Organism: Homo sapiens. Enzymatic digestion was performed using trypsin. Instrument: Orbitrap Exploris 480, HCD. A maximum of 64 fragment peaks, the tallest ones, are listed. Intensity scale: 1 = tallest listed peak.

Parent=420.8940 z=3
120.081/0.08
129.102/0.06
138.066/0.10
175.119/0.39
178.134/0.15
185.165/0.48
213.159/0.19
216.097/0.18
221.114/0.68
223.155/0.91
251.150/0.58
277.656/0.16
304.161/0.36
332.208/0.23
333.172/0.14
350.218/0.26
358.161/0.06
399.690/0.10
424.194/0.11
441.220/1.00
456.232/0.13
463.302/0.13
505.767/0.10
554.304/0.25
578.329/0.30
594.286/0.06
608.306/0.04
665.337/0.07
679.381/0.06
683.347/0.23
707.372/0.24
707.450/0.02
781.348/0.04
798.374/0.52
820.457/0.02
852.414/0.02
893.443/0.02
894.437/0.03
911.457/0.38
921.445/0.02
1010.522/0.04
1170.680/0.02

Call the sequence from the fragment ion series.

Precursor m/z 420.8940 at 3+ works out to 1259.660 Da neutral mass.

y ladder, read from the C-terminal end, beginning with water plus a proton (19.018):
y1 175.119: +156.101 = R
y2 304.161: +129.042 = E
y3 441.220: +137.059 = H
y4 554.304: +113.084 = L/I
y5 683.347: +129.043 = E
y6 798.374: +115.027 = D
y7 911.457: +113.083 = L/I
y8 1010.522: +99.065 = V
Spacing between the final y ion and MH+: 250.15 = a gap (could be H + L/I, in either order)

Reading the b ions from the N-terminus, with a proton (1.007) as the start:
b2 251.150: +250.143 = a gap (could be H + L/I, in either order)
b3 350.218: +99.068 = V
b4 463.302: +113.084 = L/I
b5 578.329: +115.027 = D
b6 707.372: +129.043 = E
b7 820.457: +113.085 = L/I
End of the b ladder to MH+ - H2O: 422.20 = unidentified residues

The steps fix [250.143]VLDELHER, where a mass stands for residues that they leave open. L is written for L/I.

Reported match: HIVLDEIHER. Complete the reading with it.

HI weighs 250.143, for the gap of 250.143.
Calculated mass 1259.662 Da; observed 1259.660 Da.

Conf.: secure
Peak labels:
y1	175.119
y2	304.161
y3	441.220
y3^2+	221.114
y4	554.304
y4^2+	277.656
y5	683.347
y6	798.374
y6^2+	399.690
y7	911.457
y7^2+	456.232
y8	1010.522
y8^2+	505.767
b2	251.150
b3	350.218
b4	463.302
b5	578.329
b6	707.372
b7	820.457
y3-NH3	424.194
y5-H2O	665.337
y5-H2O^2+	333.172
y6-NH3	781.348
y7-H2O	893.443
y7-NH3	894.437
b3-H2O	332.208
a2	223.155
a6	679.381
IV-CO internal	185.165
IV internal	213.159
LDE internal	358.161